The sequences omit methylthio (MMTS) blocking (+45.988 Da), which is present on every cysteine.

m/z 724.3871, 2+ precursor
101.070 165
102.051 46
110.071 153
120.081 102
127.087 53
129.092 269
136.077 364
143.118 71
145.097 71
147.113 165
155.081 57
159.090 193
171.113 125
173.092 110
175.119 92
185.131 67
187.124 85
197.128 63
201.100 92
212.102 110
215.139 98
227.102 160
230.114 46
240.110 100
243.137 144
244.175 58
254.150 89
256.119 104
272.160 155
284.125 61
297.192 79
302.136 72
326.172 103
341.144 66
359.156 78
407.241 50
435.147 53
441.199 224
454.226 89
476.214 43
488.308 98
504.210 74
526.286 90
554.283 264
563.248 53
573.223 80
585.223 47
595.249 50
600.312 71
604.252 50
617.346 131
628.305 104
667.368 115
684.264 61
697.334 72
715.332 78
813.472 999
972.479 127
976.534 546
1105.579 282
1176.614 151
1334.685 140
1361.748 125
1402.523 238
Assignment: IGTAEYPVEDLIK
Conf.: firm
Modifications: none
Formula: C66H106N14O22
Intensity explained: 58%
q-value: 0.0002
Neutral mass: 1446.760 Da
Order taken from the database: P7-V8, D10-I12
Identified fragments:
101.070 165 n/a
102.051 46 n/a
110.071 153 n/a
120.081 102 n/a
127.087 53 n/a
129.092 269 n/a
136.077 364 imm. Y
143.118 71 a2
145.097 71 TA-CO internal
147.113 165 y1
155.081 57 TA-H2O internal
159.090 193 n/a
171.113 125 b2
173.092 110 TA internal
175.119 92 n/a
185.131 67 n/a
187.124 85 n/a
197.128 63 PV internal
201.100 92 n/a
212.102 110 GTA-H2O internal
215.139 98 n/a
227.102 160 n/a
230.114 46 GTA internal
240.110 100 n/a
243.137 144 n/a
244.175 58 n/a
254.150 89 b3-H2O
256.119 104 n/a
272.160 155 b3
284.125 61 TAE-H2O internal
297.192 79 n/a
302.136 72 TAE internal
326.172 103 PVE internal
341.144 66 n/a
359.156 78 GTAE internal
407.241 50 y7++
435.147 53 n/a
441.199 224 PVED internal
454.226 89 b5-H2O
476.214 43 n/a
488.308 98 y4
504.210 74 n/a
526.286 90 n/a
554.283 264 PVEDL internal
563.248 53 n/a
573.223 80 n/a
585.223 47 n/a
595.249 50 n/a
600.312 71 n/a
604.252 50 n/a
617.346 131 y5
628.305 104 n/a
667.368 115 PVEDLI internal
684.264 61 n/a
697.334 72 n/a
715.332 78 n/a
813.472 999 y7
972.479 127 n/a
976.534 546 y8
1105.579 282 y9
1176.614 151 y10
1334.685 140 y12
1361.748 125 n/a
1402.523 238 n/a

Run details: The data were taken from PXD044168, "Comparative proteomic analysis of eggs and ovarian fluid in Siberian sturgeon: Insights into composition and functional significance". organism=Acipenser baerii. The digesting enzyme was trypsin. The spectra were recorded on Orbitrap Exploris 480.